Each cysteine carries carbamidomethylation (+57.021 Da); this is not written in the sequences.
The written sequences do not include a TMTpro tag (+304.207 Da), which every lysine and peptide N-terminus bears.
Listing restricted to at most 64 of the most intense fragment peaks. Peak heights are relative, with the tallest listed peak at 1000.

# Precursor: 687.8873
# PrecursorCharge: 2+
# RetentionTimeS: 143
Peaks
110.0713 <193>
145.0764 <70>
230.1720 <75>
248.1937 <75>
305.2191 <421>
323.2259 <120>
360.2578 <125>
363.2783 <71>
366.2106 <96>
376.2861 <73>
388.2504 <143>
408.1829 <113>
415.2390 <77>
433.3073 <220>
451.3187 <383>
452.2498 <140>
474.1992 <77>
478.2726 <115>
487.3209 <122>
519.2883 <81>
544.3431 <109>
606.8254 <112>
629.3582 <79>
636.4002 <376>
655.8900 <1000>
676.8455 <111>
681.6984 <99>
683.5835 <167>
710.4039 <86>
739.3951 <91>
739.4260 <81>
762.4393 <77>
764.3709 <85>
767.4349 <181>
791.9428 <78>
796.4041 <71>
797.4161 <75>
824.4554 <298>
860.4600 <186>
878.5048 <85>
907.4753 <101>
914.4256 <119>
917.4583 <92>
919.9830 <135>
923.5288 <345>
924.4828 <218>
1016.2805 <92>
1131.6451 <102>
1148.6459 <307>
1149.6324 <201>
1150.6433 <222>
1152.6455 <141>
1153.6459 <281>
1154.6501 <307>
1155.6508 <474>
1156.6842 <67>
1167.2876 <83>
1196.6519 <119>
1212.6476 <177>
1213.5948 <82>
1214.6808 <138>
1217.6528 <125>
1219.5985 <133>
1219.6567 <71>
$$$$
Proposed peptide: M(+15.99)VGMGQK
Match probability: 0.99
Alternative assignments: n/a
PTMs: oxidation on M1
Elemental formula: C46[13C]14H105N11[15N]4O16S2
Monoisotopic mass: 1373.7656 Da
Precursor neutral mass: 1373.760 Da
Specificity: one end was not made by the enzyme
Stretches of unproven order: none
Ions assigned:
451.3187: y1
636.4002: y3
767.4349: y4
824.4554: y5
923.5288: y6
452.2498: b1
796.4041: b5
433.3073: y1-H2O
487.3209: b2-CH4SO
544.3431: b3-CH4SO
860.4600: b6-CH4SO
655.8900: precursor-CH4SO++

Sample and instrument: Sample from Homo sapiens. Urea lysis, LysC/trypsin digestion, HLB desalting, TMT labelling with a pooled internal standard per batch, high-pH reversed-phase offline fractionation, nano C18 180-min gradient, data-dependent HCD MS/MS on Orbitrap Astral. Sample details: run type: fraction series; material: spinal cord tissue; extract: high-pH reversed-phase peptide fraction; fraction: 06. The proteins were cleaved with trypsin. Tandem mass spectra were obtained on Orbitrap Astral by means of HCD fragmentation.